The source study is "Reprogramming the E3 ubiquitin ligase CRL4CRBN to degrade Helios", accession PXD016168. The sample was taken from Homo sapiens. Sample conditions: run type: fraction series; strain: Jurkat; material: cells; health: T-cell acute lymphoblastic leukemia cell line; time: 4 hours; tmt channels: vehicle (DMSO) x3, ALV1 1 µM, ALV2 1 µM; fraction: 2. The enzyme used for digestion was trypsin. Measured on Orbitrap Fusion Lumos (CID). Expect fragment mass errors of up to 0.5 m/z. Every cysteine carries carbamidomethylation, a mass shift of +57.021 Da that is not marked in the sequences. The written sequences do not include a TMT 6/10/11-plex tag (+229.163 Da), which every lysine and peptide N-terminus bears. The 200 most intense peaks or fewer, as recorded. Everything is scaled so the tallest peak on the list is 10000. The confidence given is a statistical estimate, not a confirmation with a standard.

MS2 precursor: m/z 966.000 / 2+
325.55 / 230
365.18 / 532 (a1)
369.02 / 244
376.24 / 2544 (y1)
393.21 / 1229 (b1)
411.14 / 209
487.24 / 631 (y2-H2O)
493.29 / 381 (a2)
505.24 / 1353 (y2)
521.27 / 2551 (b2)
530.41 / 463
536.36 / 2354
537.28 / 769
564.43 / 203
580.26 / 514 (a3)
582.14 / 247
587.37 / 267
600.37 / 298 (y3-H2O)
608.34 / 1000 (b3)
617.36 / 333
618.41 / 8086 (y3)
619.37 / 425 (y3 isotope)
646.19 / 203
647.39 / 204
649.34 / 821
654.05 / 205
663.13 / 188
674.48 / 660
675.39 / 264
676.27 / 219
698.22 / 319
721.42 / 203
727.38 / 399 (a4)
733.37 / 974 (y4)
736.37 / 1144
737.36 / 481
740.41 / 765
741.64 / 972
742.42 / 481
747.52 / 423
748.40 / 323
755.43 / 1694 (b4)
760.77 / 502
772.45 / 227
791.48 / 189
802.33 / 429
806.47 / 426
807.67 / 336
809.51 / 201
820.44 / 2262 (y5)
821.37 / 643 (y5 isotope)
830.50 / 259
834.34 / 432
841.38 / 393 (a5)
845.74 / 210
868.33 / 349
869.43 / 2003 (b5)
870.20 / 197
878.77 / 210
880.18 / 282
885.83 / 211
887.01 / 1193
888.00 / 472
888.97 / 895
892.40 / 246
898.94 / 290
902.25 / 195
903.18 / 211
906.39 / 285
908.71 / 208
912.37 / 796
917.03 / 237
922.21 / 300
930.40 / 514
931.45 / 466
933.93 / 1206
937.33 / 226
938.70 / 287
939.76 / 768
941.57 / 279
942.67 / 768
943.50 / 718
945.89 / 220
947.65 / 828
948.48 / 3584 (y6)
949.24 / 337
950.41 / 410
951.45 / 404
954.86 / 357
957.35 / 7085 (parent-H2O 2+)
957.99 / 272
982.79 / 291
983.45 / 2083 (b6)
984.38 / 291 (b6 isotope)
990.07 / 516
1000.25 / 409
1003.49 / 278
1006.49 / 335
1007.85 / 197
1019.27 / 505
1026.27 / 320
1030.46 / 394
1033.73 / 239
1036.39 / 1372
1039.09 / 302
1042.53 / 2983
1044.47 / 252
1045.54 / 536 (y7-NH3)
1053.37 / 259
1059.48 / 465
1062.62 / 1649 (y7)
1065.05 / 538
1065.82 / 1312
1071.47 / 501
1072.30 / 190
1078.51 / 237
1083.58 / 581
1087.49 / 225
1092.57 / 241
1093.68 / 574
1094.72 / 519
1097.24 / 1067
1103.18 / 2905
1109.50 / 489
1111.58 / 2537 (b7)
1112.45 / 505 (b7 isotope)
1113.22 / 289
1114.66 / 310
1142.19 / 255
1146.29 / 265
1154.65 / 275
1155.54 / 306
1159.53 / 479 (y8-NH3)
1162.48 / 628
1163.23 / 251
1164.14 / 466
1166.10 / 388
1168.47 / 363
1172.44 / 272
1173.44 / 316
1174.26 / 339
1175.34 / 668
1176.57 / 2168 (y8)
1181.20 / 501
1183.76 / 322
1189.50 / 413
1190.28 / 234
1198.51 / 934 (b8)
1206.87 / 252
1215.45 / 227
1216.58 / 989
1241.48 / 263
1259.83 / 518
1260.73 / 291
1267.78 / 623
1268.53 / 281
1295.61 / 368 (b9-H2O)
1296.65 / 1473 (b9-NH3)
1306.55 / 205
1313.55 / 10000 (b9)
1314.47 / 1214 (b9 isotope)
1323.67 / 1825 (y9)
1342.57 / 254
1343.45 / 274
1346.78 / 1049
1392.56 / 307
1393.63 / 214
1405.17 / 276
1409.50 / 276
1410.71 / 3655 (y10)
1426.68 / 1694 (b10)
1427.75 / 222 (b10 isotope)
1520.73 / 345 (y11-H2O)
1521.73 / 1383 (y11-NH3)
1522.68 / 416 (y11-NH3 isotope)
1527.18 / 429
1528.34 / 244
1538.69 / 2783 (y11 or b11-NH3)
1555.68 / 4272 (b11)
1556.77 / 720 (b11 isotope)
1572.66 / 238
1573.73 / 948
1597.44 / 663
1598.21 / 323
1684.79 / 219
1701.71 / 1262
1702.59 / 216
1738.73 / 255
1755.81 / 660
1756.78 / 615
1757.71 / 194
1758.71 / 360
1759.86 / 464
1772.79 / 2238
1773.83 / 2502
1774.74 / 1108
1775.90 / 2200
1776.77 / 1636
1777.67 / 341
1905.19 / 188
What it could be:
#1 YQSFNNQSDLEK (prob. 0.99)
Mods: only the fixed ones | Chemical formula: C79[13C]8H133N19[15N]2O28 | Calculated monoisotopic mass: 1929.9838 Da | Cleavages seen: 11 of 11 | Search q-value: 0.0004 | Protein's organism: Homo sapiens | Measured neutral mass: 1929.985 Da | Residues whose order the peaks leave open: none